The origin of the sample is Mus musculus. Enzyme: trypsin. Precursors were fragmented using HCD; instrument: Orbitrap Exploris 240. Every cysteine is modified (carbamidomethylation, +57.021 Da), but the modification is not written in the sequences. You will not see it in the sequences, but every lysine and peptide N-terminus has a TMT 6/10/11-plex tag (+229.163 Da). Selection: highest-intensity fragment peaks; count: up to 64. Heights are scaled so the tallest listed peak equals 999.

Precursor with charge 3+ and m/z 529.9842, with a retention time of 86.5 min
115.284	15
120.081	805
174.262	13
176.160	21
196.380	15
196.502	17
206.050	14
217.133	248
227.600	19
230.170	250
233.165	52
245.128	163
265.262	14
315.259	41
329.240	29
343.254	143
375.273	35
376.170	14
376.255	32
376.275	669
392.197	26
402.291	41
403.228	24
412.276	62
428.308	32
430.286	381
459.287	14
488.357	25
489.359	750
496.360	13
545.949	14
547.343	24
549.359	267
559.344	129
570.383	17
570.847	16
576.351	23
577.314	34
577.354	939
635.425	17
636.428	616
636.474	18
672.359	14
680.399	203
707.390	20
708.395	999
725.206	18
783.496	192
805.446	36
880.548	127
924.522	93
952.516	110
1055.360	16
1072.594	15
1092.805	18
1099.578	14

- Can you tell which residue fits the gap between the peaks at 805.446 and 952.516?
  The two peaks differ by 147.070; this matches phenylalanine (F), residue mass 147.068.

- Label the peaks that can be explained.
  120.081 imm F; 217.133 PF-CO internal; 230.170 cleaved tag; 245.128 PF internal; 315.259 a1; 343.254 b1; 376.170 FMP internal; 376.275 y1; 392.197 PFF internal; 402.291 a2; 412.276 b2-H2O; 430.286 b2; 489.359 y2; 549.359 a3; 559.344 b3-H2O; 577.354 b3; 636.428 y3; 680.399 a4; 708.395 b4; 783.496 y4; 805.446 b5; 880.548 y5; 924.522 a6; 952.516 b6; 1099.578 b7

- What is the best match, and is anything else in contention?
  - LSFMPFFLK [firm]

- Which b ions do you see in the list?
  b1, b2, b3, b4, b5, b6 and b7.

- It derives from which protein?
  Lipoamide acyltransferase component of branched-chain alpha-keto acid dehydrogenase complex, mitochondrial (Dbt, P53395), residues 305 to 313.